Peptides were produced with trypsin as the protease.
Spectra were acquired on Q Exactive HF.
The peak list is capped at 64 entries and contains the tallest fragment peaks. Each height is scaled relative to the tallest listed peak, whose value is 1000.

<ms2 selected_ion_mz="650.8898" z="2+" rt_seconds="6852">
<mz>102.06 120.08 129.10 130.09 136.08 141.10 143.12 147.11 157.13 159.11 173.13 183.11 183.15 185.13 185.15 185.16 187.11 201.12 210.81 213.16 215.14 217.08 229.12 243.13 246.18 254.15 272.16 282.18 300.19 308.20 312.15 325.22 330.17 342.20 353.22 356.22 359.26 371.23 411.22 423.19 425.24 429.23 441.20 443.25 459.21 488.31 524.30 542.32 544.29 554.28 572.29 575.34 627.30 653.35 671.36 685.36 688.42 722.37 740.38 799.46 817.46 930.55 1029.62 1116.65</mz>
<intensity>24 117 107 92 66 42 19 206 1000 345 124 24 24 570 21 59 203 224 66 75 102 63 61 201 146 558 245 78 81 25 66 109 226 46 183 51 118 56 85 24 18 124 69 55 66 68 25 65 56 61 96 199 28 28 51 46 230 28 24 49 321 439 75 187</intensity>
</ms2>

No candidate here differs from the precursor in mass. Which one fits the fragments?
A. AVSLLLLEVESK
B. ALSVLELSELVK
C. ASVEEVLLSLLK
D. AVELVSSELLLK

Pick B, ALSVLELSELVK. Totals of matched b and y ions: 4 for A, 13 for B, 1 for C and 1 for D.

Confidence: secure, 99%
Fragment ions: 102.06 [immonium E], 129.10 [y1-18], 130.09 [y1-17], 147.11 [y1], 157.13 [a2], 159.11 [internal-SV-28], 173.13 [internal-LS-28], 183.11 [internal-LS-18], 185.13 [b2], 185.16 [internal-VL-28], 187.11 [internal-SV], 201.12 [internal-LS], 213.16 [internal-VL], 215.14 [internal-LE-28], 217.08 [internal-SE], 243.13 [internal-LE], 246.18 [y2], 254.15 [b3-18], 272.16 [b3], 282.18 [internal-LSV-18], 300.19 [internal-LSV], 312.15 [internal-ELS-18], 330.17 [internal-ELS], 342.20 [internal-VLE], 353.22 [b4-18], 356.22 [internal-LEL], 359.26 [y3], 371.23 [b4], 429.23 [internal-SVLE], 443.25 [internal-LELS], 459.21 [internal-ELSE], 488.31 [y4], 575.34 [y5], 688.42 [y6], 799.46 [y7-18], 817.46 [y7], 930.55 [y8], 1029.62 [y9], 1116.65 [y10]